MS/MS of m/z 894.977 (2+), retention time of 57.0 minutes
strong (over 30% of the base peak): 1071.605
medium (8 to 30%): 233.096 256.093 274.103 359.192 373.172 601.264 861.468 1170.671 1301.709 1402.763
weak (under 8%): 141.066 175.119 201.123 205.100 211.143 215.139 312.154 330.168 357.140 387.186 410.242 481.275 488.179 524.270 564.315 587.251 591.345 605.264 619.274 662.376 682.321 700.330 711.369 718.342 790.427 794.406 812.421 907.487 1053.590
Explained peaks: 662.376 y6; 790.427 y7 +Q; 861.468 y8 +A; 1071.605 y10 +PL; 1170.671 y11 +V; 1301.709 y12 +M; 1402.763 y13 +T; 274.103 b3 +GTD; 387.186 b4 +I; 619.274 b6 +TM; 718.342 b7 +V; 1053.590 y10-H2O; 141.066 b2-H2O; 256.093 b3-H2O; 601.264 b6-H2O; 700.330 b7-H2O; 359.192 a4; 205.100 internal-TM-CO; 211.143 internal-PL; 215.139 internal-IT; 233.096 internal-TM; 312.154 internal-TDI-H2O; 330.168 internal-TDI; 410.242 internal-PLAQ; 481.275 internal-PLAQA
Proposed peptide: GTDITMVPLAQATETLK
Probability: 0.98
Modified residues: none; Calculated monoisotopic mass: 1787.9339 Da; Intensity explained: 77%; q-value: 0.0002; Residues the ladder does not order: G1-D3, P8-L9, A12-K17

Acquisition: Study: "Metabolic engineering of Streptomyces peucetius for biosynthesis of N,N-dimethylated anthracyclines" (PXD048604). The sample was taken from Streptomyces peucetius subsp. caesius. Protease for the digest: trypsin. Acquisition: HCD on Q Exactive HF.